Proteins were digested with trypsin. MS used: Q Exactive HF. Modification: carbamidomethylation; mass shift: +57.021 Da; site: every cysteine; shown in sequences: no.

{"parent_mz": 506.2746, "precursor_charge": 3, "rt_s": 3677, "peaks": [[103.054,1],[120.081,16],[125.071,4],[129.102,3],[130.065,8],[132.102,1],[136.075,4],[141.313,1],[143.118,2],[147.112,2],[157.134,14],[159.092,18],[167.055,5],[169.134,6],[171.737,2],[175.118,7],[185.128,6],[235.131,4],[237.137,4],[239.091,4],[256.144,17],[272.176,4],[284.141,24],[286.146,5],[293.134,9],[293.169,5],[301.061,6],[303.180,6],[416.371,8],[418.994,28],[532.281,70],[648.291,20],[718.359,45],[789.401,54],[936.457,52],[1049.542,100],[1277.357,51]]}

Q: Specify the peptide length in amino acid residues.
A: 12 amino acid residues.

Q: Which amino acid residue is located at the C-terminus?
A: The residue is arginine (R).

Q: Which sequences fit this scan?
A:
* AIPWIFAWTQQR (0.99)

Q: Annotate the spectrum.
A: immonium F 120.081; a2 157.134; immonium W 159.092; y1 175.118; b2 185.128; int(PW-CO) 256.144; int(PW) 284.141; y2-NH3 286.146; y2 303.180; y4 532.281; y5 718.359; y6 789.401; y7 936.457; y8 1049.542

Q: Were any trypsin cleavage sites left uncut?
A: None.